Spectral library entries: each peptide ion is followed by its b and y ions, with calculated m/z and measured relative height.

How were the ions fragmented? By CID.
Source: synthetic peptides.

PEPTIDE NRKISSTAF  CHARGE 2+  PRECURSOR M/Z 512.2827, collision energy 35
166.086 206 y1
237.123 206 y2
256.669 11 b4^2+
271.151 185 b2
300.185 33 b5^2+
338.171 76 y3
343.701 98 b6^2+
377.211 76 y7^2+
394.225 315 b7^2+
399.246 543 b3
425.203 54 y4
429.743 999 b8^2+
455.261 54 y8^2+
599.362 217 b5
625.319 11 y6
686.394 130 b6
753.414 87 y7
787.442 141 b7
858.479 228 b8

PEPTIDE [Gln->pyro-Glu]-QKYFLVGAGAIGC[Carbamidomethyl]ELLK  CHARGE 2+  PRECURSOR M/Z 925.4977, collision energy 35
373.281 20 y3
403.198 40 b3
445.742 10 b8^2+
452.252 30 y8^2+
474.253 20 b9^2+
502.324 50 y4
516.281 10 y10^2+
550.266 70 b4
594.326 20 y12^2+
594.824 10 b12^2+
650.868 20 y13^2+
662.354 40 y5
663.350 130 b5
674.840 10 b13^2+
719.376 230 y6
762.419 310 b6
795.903 60 b15^2+
805.934 30 y15^2+
819.440 50 b7
832.460 140 y7
852.445 20 b16^2+
869.982 30 y16^2+
890.477 150 b8
903.497 220 y8
947.499 20 b9
960.518 340 y9
1018.536 50 b10
1031.555 120 y10
1088.577 999 y11
1131.620 110 b11
1187.645 350 y12
1188.641 260 b12
1300.729 120 y13
1447.798 30 y14
1477.714 30 b14
1590.798 50 b15
1610.861 20 y15
1703.883 40 b16

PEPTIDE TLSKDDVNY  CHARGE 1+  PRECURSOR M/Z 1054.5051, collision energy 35
395.193 20 y3
430.266 50 b4
510.219 50 y4
545.293 460 b5
625.246 20 y5
660.320 270 b6
753.341 200 y6
759.388 999 b7
840.373 519 y7
873.431 480 b8
953.457 10 y8

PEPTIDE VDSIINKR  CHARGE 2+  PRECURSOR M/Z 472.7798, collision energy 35
175.119 90 y1
215.103 70 b2
265.674 40 y4^2+
302.135 60 b3
303.214 70 y2
322.216 30 y5^2+
365.732 999 y6^2+
415.219 50 b4
417.257 160 y3
423.246 290 y7^2+
530.341 410 y4
643.425 70 y5
730.457 150 y6
845.484 40 y7

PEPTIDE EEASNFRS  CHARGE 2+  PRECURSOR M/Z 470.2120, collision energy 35
259.092 70 b2
262.151 302 y2
330.130 23 b3
341.169 302 y6^2+
409.219 999 y3
417.691 93 b7^2+
523.262 372 y4
610.294 302 y5
681.331 186 y6

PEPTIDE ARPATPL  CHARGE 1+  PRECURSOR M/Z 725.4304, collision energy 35
228.146 708 b2
229.155 583 y2
330.202 375 y3
396.235 291 b4
401.239 208 y4
497.283 999 b5
498.292 958 y5
594.336 624 b6
654.393 125 y6

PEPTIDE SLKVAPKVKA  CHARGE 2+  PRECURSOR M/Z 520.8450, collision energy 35
201.123 40 b2
218.150 80 y2
317.218 40 y3
329.218 80 b3
412.274 160 b8^2+
420.787 679 y8^2+
428.287 360 b4
445.313 40 y4
476.321 999 b9^2+
477.329 519 y9^2+
499.324 320 b5
542.366 280 y5
613.403 559 y6
712.472 599 y7
724.472 120 b7
823.540 240 b8
840.567 80 y8